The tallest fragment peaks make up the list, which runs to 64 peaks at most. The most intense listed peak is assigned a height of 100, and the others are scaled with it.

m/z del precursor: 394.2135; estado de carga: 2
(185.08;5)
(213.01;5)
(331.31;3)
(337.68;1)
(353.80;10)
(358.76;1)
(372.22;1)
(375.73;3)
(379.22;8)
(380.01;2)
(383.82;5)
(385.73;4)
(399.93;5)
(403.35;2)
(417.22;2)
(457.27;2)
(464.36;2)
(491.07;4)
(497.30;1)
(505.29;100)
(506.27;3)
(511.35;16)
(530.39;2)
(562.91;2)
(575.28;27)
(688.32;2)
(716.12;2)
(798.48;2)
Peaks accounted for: {"331.31": "y3 +PSK", "575.28": "y5 +ED", "457.27": "b4", "185.08": "a2"}
First choice: VIEDPSK
Conf.: 85%
Modified residues: none
Calculated monoisotopic mass: 786.4123 Da
Matched intensity: 17%
From protein: Tubuliform egg casing silk strands structural domain-containing protein (AVEN_149801_1, A0A8X6Q6L3)
Location: 699-705
Residues the ladder does not order: V1-I2, E3-D4, P5-K7

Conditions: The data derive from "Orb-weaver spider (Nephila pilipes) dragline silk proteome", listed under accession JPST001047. The sample is from Nephila pilipes. The sample: material: dragline silk. Digestion enzyme: trypsin. Analysis was carried out on LTQ Orbitrap. Fragment tolerance: 0.5 m/z.